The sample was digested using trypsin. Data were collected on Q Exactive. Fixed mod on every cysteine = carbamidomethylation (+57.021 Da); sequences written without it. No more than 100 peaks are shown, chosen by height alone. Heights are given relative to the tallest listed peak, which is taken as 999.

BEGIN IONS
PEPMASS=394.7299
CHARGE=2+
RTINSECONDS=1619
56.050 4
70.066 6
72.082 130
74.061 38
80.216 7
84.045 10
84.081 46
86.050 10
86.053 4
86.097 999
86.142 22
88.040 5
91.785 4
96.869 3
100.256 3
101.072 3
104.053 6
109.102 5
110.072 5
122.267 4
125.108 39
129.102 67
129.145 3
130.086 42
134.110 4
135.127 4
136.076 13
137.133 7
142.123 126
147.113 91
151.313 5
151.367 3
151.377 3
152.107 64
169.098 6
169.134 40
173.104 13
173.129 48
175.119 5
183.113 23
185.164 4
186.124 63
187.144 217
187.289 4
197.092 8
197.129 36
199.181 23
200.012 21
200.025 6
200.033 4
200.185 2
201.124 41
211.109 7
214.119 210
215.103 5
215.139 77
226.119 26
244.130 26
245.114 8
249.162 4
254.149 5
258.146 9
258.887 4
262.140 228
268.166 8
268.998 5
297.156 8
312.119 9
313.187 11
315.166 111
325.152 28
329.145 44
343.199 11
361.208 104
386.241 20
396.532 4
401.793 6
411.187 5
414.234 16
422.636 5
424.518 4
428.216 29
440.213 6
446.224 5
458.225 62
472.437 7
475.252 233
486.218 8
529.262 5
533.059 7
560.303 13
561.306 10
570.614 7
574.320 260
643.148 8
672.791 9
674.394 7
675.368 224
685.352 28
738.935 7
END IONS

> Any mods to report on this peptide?
No modifications to list.

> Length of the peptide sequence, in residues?
7 residues long.

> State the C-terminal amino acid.
K, that is, lysine.

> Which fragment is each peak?
- 72.082: V immonium
- 74.061: T immonium
- 84.081: K-NH3 immonium
- 86.097: L/I immonium
- 88.040: D immonium
- 129.102: y1-H2O
- 130.086: y1-NH3
- 147.113: y1
- 173.129: internal TV-CO
- 183.113: internal TV-H2O
- 186.124: internal VN-CO
- 187.144: a2
- 197.129: b2-H2O
- 201.124: internal TV
- 214.119: internal VN
- 215.103: internal VD
- 215.139: b2
- 244.130: y2-H2O
- 245.114: y2-NH3
- 262.140: y2
- 297.156: internal TVN-H2O
- 313.187: internal VNV
- 315.166: internal TVN
- 329.145: internal NVD
- 343.199: y3-H2O
- 361.208: y3
- 414.234: internal TVNV
- 428.216: internal VNVD
- 458.225: y4-NH3
- 475.252: y4
- 574.320: y5
- 675.368: y6

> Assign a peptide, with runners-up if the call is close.
1) LTVNVDK - 99%

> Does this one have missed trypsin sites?
No site was missed.